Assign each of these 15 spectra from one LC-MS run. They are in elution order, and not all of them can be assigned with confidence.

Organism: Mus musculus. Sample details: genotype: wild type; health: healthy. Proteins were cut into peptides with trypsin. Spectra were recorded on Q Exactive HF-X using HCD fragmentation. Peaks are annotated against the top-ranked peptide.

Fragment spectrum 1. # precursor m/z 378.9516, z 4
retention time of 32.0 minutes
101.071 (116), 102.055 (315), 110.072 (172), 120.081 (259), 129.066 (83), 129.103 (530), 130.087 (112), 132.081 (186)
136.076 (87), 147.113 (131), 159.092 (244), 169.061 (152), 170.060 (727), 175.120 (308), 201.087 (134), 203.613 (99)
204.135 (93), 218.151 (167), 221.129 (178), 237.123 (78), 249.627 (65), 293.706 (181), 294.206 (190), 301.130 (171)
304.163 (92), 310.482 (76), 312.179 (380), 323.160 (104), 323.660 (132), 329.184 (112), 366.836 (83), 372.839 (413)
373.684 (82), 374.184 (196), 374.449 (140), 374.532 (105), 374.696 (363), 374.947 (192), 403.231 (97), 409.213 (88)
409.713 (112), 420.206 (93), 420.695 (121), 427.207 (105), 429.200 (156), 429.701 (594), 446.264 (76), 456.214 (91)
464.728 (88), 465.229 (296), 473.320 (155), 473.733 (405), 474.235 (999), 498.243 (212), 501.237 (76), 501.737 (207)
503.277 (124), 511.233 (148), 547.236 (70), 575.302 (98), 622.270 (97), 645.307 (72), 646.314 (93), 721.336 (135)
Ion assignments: {"147.113": "y_1 +K", "218.151": "y_2 +A", "446.264": "y_4 +VE", "575.302": "y_5 +E", "129.103": "y_1-H2O", "130.087": "y_1-NH3", "329.184": "y_3-H2O", "101.071": "a_1", "374.449": "p-H2O 4+", "374.696": "p-NH3 4+", "102.055": "imm. E", "110.072": "imm. H", "374.947": "p-NH3 4+ M+1"}
Possible identities:
  QKGHDMKIEVEAK: 90%
Chemical formula: C64H109N19O21S

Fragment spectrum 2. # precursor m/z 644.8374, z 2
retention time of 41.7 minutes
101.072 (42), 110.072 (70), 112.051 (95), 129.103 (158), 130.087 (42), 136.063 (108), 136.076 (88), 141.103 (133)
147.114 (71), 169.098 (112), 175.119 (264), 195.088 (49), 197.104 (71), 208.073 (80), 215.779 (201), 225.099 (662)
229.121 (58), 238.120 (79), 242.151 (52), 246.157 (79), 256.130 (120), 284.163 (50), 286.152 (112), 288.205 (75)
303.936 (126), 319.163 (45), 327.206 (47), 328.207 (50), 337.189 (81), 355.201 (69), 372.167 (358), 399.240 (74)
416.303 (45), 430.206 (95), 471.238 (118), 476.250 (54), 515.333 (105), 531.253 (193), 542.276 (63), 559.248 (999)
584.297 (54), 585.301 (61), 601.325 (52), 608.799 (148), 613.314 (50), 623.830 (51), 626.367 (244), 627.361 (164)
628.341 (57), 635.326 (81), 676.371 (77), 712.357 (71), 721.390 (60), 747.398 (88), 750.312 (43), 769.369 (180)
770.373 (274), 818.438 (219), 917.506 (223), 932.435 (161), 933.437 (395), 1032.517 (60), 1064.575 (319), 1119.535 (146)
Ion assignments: {"147.114": "y_1 +K", "476.250": "y_4 +SNQ", "676.371": "y_6 +SL", "747.398": "y_7 +A", "818.438": "y_8 +A", "917.506": "y_9 +V", "1064.575": "y_10 +F", "601.325": "y_11 2+ +H", "225.099": "b_2 +SH", "372.167": "b_3 +F", "471.238": "b_4 +V", "542.276": "b_5 +A", "613.314": "b_6 +A", "129.103": "y_1-H2O", "130.087": "y_1-NH3", "197.104": "a_2", "242.151": "int VAA", "101.072": "imm. Q", "110.072": "imm. H"}
Possible identities:
  SHFVAASLSNQK: 99%
Chemical formula: C56H89N17O18

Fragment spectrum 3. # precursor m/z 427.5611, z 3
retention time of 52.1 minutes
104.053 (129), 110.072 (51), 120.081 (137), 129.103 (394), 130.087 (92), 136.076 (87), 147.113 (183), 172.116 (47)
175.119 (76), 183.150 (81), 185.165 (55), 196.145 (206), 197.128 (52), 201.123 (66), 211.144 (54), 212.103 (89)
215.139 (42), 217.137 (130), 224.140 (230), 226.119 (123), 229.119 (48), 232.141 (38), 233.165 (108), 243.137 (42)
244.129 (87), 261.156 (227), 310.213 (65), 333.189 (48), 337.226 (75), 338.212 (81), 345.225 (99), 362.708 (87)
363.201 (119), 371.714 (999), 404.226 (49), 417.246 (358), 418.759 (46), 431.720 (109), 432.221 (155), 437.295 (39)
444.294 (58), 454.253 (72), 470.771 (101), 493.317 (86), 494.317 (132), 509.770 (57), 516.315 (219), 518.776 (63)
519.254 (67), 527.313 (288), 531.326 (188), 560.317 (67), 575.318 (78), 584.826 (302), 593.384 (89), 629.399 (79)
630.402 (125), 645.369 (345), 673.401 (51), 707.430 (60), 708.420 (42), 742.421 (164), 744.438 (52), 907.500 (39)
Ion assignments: {"175.119": "y_1 +R", "432.221": "y_3 +QE", "560.317": "y_4 +K", "673.401": "y_5 +L", "744.438": "y_6 +A", "907.500": "y_7 +Y", "454.253": "y_7 2+", "518.776": "y_8 2+ +E", "575.318": "y_9 2+ +L", "509.770": "y_8-H2O 2+", "217.137": "a_2", "104.053": "imm. M", "136.076": "imm. Y"}
Possible identities:
  MLEYALKQER: 90%
Chemical formula: C56H93N15O17S
Another precursor seems to contribute: LPNSVLGR, 2+, precursor 428.26. Ions: b_2 211.144, y_2 232.141, y_3 345.225, y_4 444.294, y_5 531.326, y_6 645.369, y_7 742.421

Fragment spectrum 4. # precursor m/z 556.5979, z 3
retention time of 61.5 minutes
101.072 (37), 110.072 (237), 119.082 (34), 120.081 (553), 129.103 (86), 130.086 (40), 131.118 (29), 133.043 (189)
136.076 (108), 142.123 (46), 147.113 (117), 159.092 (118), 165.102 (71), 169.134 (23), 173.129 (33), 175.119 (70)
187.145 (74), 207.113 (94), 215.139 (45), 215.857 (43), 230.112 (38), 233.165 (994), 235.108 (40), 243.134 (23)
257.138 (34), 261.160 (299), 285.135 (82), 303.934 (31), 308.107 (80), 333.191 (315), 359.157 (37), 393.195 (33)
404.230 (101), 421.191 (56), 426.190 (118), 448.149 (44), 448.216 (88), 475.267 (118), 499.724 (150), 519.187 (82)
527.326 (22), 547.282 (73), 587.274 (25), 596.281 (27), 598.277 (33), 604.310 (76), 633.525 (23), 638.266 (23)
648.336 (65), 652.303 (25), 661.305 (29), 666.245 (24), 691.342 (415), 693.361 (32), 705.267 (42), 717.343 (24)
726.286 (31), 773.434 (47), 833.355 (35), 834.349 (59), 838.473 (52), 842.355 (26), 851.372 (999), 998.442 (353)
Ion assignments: {"175.119": "y_1 +R", "773.434": "y_6", "596.281": "y_9 2+ +EEC[Carbamidomethyl]", "717.343": "y_11 2+ +LE", "235.108": "b_2 +AY", "587.274": "y_9-H2O 2+", "207.113": "a_2", "133.043": "imm. C(cam)", "136.076": "imm. Y"}
Possible identities:
  AYLEEEC[Carbamidomethyl]PEMLKR: 90%
Chemical formula: C71H114N18O24S2
Another precursor seems to contribute: IFC[Carbamidomethyl]SEAAWK, 2+, precursor 556.27. Ions: y_1 147.113, b_2 261.160, y_2 333.191, y_3 404.230, b_3 421.191, y_4 475.267, y_5 604.310, y_6 691.342, y_7 851.372, y_8 998.442

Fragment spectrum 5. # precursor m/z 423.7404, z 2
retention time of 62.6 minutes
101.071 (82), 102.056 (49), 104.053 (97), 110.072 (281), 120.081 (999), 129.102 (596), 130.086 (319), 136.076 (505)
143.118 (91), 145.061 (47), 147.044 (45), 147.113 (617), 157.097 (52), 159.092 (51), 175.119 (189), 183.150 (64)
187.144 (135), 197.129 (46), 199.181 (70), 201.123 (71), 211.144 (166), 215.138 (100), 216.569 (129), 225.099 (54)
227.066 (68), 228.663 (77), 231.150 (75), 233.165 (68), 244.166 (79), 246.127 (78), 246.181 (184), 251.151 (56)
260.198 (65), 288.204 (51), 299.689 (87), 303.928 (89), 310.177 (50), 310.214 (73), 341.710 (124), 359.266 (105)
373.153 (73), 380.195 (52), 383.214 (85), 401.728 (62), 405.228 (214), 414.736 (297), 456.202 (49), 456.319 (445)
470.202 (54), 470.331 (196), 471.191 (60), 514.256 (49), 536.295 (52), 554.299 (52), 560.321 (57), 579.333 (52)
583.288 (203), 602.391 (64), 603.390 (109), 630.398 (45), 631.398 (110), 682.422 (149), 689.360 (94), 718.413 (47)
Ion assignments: {"147.113": "y_1 +K", "246.181": "y_2 +V", "359.266": "y_3 +L", "456.319": "y_4 +P", "228.663": "y_4 2+", "603.390": "y_5 +F", "718.413": "y_6 +D", "129.102": "y_1-H2O", "130.086": "y_1-NH3", "227.066": "b_2-NH3", "373.153": "b_3-H2O", "470.202": "b_4-H2O", "471.191": "b_4-NH3", "583.288": "b_5-H2O", "101.071": "a_1", "414.736": "p-H2O 2+", "183.150": "int PL-CO", "211.144": "int PL", "310.214": "int PLV", "120.081": "imm. F"}
Possible identities:
  QDFPLVK: 99%
Chemical formula: C40H63N9O11

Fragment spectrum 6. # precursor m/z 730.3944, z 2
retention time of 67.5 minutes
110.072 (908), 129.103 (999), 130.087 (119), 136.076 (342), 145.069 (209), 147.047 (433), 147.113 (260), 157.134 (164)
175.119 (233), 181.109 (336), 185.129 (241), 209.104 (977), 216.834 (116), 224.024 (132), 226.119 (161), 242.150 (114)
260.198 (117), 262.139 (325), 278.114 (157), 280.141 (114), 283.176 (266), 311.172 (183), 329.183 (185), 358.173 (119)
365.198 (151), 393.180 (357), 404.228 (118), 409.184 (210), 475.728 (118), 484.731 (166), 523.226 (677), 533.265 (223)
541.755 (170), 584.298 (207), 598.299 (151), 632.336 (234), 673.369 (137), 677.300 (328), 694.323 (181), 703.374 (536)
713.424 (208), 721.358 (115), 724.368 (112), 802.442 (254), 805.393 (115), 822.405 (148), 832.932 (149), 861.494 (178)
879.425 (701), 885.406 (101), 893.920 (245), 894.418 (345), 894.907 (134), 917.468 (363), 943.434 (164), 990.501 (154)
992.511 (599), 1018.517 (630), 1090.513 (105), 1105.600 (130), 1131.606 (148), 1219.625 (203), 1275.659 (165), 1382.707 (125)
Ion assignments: {"175.119": "y_1 +R", "404.228": "y_3 +TQ", "533.265": "y_4 +E", "632.336": "y_5 +V", "703.374": "y_6 +A", "802.442": "y_7 +V", "917.468": "y_8 +D", "1018.517": "y_9 +T", "1131.606": "y_10 +L", "1275.659": "y_12 +GS", "185.129": "b_2 +LA", "242.150": "b_3 +G", "329.183": "b_4 +S", "311.172": "b_4-H2O", "157.134": "a_2"}
Possible identities:
  LAGSLTDVAVETQR: 99%
Chemical formula: C61H106N18O23
Another precursor seems to contribute: HAAENPGKYNILGTNTIMDK, 3+, precursor 729.70. Ions: y_1 147.113, b_2 209.104, y_2 262.139, b_3 280.141, y_3 393.180, b_4 409.184, b_5 523.226, b_7 677.300, y_6 721.358, b_8 805.393, y_7 822.405, y_8 879.425, y_9 992.511, y_10 1105.600, y_12 1382.707

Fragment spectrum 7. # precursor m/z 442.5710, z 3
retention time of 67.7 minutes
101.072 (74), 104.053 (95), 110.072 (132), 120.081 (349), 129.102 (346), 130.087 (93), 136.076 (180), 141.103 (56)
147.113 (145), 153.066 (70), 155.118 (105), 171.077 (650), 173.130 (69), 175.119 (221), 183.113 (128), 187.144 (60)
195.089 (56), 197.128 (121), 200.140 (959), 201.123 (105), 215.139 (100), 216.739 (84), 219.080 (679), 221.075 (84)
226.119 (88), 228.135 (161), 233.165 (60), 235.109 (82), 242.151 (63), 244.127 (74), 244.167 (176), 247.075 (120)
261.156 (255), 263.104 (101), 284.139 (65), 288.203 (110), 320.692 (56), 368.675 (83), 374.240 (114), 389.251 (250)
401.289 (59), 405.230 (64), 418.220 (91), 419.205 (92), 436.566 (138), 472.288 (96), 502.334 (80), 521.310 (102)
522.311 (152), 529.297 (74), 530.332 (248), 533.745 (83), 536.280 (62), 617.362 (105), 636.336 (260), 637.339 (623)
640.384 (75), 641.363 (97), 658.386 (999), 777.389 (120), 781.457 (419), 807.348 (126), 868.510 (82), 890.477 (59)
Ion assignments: {"175.119": "y_1 +R", "288.203": "y_2 +I", "389.251": "y_3 +T", "502.334": "y_4 +L", "617.362": "y_5 +D", "777.389": "y_6 +C[Carbamidomethyl]", "890.477": "y_7 +L", "242.151": "b_2 +QL", "418.220": "b_4-H2O", "419.205": "b_4-NH3", "807.348": "b_7-NH3", "101.072": "a_1", "436.566": "p-H2O 3+", "110.072": "imm. H"}
Possible identities:
  QLGHLC[Carbamidomethyl]DLTIR: 90%
Chemical formula: C56H96N18O17S

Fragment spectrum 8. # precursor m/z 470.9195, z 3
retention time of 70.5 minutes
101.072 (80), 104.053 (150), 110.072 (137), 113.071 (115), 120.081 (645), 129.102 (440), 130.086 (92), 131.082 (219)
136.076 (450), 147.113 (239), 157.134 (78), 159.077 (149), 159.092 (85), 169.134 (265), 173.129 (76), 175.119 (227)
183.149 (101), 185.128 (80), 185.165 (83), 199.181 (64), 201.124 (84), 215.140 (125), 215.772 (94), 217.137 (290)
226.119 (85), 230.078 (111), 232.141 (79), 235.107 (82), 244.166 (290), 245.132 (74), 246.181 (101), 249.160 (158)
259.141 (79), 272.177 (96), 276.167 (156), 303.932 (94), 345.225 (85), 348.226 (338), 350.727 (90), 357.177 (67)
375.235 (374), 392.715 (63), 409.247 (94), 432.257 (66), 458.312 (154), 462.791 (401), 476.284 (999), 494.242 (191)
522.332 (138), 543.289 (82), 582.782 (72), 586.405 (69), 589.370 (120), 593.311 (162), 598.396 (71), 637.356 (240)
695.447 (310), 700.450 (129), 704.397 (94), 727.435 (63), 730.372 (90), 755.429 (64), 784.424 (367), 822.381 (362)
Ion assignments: {"175.119": "y_1 +R", "276.167": "y_2 +T", "375.235": "y_3 +V", "476.284": "y_4 +T", "589.370": "y_5 +L", "704.397": "y_6 +D", "494.242": "b_4", "593.311": "b_5 +V", "822.381": "b_7 +ND", "259.141": "y_2-NH3", "104.053": "imm. M", "120.081": "imm. F"}
Possible identities:
  KMSFVNDLTVTR: 99%
Chemical formula: C61H103N17O19S
Another precursor seems to contribute: GTFDIYVK, 2+, precursor 471.75. Ions: y_1 147.113, b_2 159.077, y_2 246.181, y_3 409.247, y_4 522.332, y_5 637.356, y_6 784.424

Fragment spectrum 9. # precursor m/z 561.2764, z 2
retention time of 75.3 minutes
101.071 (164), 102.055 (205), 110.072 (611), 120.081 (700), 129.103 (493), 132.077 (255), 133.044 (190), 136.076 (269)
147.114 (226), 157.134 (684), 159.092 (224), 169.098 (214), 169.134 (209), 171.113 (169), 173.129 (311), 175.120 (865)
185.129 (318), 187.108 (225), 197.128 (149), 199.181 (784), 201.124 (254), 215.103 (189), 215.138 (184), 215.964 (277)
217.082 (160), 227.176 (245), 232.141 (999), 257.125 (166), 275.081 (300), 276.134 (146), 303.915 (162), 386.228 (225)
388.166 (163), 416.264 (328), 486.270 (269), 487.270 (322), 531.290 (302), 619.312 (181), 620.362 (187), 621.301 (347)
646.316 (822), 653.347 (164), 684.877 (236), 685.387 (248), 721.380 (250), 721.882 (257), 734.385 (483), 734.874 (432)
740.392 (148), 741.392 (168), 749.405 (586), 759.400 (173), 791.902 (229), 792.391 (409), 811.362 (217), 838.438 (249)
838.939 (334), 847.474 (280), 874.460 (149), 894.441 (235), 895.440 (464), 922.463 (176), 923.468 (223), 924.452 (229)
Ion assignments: {"175.120": "y_1 +R", "621.301": "y_5", "734.385": "y_6 +L", "847.474": "y_7 +L", "275.081": "b_2 +NC[Carbamidomethyl]", "388.166": "b_3 +L", "133.044": "imm. C(cam)"}
Possible identities:
  NC[Carbamidomethyl]LLTVMDR: 90%
Chemical formula: C45H80N14O15S2

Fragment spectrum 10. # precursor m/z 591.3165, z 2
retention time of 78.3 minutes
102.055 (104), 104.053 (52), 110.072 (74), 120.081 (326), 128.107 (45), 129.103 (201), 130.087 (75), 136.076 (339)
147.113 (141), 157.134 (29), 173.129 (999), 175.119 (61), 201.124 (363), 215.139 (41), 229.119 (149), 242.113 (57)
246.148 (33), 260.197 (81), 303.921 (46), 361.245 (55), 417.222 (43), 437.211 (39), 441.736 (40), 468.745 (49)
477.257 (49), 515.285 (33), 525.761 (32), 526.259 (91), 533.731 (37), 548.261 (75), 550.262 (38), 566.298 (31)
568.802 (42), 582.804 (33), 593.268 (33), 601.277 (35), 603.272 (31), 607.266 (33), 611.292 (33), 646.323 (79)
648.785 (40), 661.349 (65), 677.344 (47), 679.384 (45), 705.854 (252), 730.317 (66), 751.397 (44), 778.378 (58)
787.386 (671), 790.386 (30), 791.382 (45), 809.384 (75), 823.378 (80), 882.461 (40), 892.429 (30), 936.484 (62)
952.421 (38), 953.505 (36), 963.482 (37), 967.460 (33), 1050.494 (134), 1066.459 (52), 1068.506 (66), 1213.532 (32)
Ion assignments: {"246.148": "y_2 +NL", "882.461": "y_7", "441.736": "y_7 2+", "953.505": "y_8 +A", "477.257": "y_8 2+", "229.119": "b_2 +DL", "437.211": "b_4 +AH", "936.484": "b_8", "468.745": "b_8 2+", "525.761": "b_9 2+ +N", "201.124": "a_2", "582.804": "p-NH3 2+", "102.055": "imm. E", "110.072": "imm. H"}
Possible identities:
  DLAHKLEENL: 90%
Chemical formula: C51H84N14O18
Another precursor seems to contribute: RMSPEEFTEIMNQR, 3+, precursor 589.94. Ions: y_1 175.119, y_3 417.222, y_4 548.261, b_5 601.277, y_5 661.349, b_6 730.317, y_6 790.386

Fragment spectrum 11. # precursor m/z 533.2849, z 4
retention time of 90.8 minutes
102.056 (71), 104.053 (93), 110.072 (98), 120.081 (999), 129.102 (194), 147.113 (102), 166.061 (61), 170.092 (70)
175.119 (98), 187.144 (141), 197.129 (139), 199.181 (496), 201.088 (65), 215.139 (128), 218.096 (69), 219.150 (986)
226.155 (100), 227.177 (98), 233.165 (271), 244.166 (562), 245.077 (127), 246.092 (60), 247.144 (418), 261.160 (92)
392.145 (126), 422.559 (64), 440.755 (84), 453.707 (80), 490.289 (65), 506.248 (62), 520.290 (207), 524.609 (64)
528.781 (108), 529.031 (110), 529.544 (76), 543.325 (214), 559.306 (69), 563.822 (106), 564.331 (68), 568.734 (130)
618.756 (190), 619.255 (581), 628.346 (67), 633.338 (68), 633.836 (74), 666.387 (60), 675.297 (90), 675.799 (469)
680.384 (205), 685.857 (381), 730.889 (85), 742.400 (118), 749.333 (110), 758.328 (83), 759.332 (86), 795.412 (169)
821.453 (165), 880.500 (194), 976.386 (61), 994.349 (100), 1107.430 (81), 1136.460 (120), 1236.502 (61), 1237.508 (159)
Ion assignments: {"175.119": "y_1 +R", "559.306": "y_8 2+", "730.889": "y_11 2+ +ETI", "795.412": "y_12 2+ +E", "528.781": "p-H2O 4+", "529.031": "p-NH3 4+", "102.056": "imm. E"}
Possible identities:
  QLDAIEETIKEKEEWLR: 90%
Chemical formula: C94H152N24O32

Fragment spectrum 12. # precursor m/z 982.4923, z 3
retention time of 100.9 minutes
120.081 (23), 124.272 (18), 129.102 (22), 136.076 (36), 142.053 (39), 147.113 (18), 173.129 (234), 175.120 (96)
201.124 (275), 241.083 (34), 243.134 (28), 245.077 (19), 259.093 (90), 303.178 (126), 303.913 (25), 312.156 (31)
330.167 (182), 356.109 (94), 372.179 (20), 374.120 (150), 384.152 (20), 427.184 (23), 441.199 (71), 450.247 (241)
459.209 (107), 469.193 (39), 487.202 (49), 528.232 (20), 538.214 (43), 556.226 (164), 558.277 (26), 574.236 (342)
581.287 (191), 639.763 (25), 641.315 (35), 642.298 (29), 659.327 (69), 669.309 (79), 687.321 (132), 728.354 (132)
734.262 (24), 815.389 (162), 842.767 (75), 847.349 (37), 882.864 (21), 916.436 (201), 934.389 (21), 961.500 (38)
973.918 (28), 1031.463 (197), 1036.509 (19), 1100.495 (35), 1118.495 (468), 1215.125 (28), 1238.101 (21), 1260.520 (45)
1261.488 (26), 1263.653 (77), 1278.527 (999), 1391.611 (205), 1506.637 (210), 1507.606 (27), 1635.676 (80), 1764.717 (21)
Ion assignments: {"147.113": "y_1 +K", "961.500": "y_9", "1215.125": "y_24 2+", "1263.653": "y_25 2+ +P", "129.102": "y_1-H2O", "558.277": "y_5-H2O", "687.321": "y_6-NH3"}
Possible identities:
  TGSSSPPGGLSKPGSQLDSMLGSLQSDLNK: 60%
Another precursor seems to contribute: SLEEDIC[Carbamidomethyl]SDTSFMFQR, 2+, precursor 982.92. Ions: y_1 175.120, b_2 201.124, y_2 303.178, b_3 330.167, y_3 450.247, b_4 459.209, b_5 574.236, y_4 581.287, y_5 728.354, y_6 815.389, b_7 847.349, y_7 916.436, b_8 934.389, y_8 1031.463, y_9 1118.495, y_10 1278.527, y_11 1391.611, y_12 1506.637, y_13 1635.676, y_14 1764.717

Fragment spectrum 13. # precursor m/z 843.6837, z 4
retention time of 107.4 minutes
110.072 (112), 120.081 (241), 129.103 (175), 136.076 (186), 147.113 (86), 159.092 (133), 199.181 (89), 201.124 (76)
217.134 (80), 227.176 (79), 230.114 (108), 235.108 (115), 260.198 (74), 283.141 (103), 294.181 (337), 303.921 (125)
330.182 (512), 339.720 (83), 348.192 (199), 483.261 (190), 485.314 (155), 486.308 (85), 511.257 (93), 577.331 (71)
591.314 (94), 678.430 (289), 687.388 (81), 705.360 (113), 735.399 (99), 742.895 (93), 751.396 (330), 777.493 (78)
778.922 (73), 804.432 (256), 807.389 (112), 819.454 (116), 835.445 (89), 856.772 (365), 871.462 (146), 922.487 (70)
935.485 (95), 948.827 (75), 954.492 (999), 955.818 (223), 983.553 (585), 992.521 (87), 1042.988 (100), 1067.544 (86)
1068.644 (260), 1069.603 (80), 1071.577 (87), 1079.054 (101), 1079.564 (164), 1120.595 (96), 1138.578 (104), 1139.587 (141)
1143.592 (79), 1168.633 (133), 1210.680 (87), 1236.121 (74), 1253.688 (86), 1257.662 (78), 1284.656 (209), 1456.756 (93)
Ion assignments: {"147.113": "y_1 +K", "260.198": "y_2 +I", "678.430": "y_6", "339.720": "y_6 2+", "777.493": "y_7 +V", "1168.633": "y_10 +FED", "742.895": "y_13 2+ +GMK", "871.462": "y_15 2+ +WA", "935.485": "y_16 2+ +Q", "1079.054": "y_19 2+ +SSL", "1143.592": "y_20 2+ +E", "1236.121": "y_22 2+ +GQ", "1284.656": "y_23 2+ +P", "856.772": "y_23 3+", "954.492": "y_26 3+ +PPV", "235.108": "b_2 +FS", "348.192": "b_3 +L", "511.257": "b_4 +Y", "705.360": "b_6 +PP", "804.432": "b_7 +V", "129.103": "y_1-H2O", "330.182": "b_3-H2O", "483.261": "a_4", "201.124": "int SL", "283.141": "int PGQ", "294.181": "int PPV", "110.072": "imm. H", "120.081": "imm. F", "136.076": "imm. Y", "159.092": "imm. W", "1079.564": "y_19 2+ M+1"}
Possible identities:
  FSLYPPVPGQESSLQWAGMKFEDVPIAHIK: 99%
Chemical formula: C158H235N37O43S

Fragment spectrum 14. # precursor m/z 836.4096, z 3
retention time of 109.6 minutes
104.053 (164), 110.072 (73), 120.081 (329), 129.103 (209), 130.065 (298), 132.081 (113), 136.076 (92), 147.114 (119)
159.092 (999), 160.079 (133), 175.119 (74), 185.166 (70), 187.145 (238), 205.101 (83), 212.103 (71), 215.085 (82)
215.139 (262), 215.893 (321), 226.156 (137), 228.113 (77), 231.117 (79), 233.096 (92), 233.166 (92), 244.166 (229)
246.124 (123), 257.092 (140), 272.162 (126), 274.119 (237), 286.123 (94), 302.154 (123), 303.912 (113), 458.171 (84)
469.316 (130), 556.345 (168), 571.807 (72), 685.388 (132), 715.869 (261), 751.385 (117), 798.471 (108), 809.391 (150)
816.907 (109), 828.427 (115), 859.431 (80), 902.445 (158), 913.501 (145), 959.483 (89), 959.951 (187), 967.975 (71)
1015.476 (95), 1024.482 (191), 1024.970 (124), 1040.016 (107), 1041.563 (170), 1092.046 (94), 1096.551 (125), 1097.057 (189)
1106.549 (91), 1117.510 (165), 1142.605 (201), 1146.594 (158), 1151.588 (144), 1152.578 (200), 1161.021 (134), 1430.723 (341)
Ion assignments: {"147.114": "y_1 +K", "959.483": "y_8", "1106.549": "y_9 +F", "1430.723": "y_12 +PNL", "715.869": "y_12 2+", "751.385": "y_13 2+ +A", "816.907": "y_14 2+ +M", "233.096": "b_2 +MT", "129.103": "y_1-H2O", "215.085": "b_2-H2O", "286.123": "b_3-H2O", "458.171": "b_5-NH3", "205.101": "a_2", "272.162": "int TLG", "302.154": "int VAM", "104.053": "imm. M", "110.072": "imm. H", "120.081": "imm. F"}
Possible identities:
  MTAGNVAMVMAPNLFMC[Carbamidomethyl]HTLGLK: 90%
Chemical formula: C108H179N29O29S5
Another precursor seems to contribute: WSWEDWSDC[Carbamidomethyl]LTQDLESPKPK, 3+, precursor 836.37. Ions: y_2 244.166, b_2 274.119, y_4 469.316, y_5 556.345, y_6 685.388, y_7 798.471, y_8 913.501, y_9 1041.563, y_10 1142.605

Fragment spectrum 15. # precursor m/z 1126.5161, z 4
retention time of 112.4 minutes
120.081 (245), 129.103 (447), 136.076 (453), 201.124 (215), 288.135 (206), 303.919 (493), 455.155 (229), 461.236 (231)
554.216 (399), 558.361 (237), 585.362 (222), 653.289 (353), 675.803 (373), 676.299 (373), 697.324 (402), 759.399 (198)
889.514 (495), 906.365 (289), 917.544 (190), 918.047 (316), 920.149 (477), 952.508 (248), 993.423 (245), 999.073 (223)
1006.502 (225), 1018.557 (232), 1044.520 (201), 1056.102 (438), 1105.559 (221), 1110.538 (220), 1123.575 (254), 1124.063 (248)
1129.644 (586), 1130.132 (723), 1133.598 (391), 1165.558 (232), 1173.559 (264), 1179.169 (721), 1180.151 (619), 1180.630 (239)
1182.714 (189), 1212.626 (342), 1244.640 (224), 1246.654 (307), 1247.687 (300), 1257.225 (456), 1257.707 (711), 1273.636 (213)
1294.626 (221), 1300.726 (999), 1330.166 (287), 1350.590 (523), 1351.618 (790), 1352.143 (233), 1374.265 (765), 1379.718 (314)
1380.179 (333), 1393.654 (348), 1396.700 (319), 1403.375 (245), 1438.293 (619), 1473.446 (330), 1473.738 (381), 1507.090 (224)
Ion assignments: {"461.236": "y_4", "759.399": "y_7 +NAL", "1165.558": "y_10 +NEY", "1393.654": "y_12 +PM", "697.324": "y_12 2+", "129.103": "b_2 2+ +KK", "201.124": "y_2-NH3", "120.081": "imm. F", "136.076": "imm. Y"}
Possible identities:
  KKEFEELIDSNHDGIVTMEELENYMDPMNEYNALNEAK: 60%